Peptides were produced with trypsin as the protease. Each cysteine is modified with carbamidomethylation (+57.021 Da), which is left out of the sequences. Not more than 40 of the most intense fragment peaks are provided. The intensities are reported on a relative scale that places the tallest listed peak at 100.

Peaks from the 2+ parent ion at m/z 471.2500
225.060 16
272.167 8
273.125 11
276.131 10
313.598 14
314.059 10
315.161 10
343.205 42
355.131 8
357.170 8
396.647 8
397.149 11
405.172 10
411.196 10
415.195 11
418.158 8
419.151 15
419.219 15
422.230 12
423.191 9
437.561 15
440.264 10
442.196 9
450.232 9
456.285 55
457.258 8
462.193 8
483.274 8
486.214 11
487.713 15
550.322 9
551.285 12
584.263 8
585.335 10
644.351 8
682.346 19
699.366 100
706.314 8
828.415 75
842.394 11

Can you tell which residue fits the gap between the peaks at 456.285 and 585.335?
The step is 129.050; glutamate (E) has residue mass 129.043 and matches it.

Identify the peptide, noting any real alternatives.
1. IENEIAPR - 0.99

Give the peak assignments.
y2 272.167, y3 343.205, y4 456.285, y5 585.335, y6 699.366, y7 828.415, b3 357.170, b4 486.214, y6-NH3 682.346

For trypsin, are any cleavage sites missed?
There are none.

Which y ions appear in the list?
y2, y3, y4, y5, y6 and y7.

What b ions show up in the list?
b3 and b4.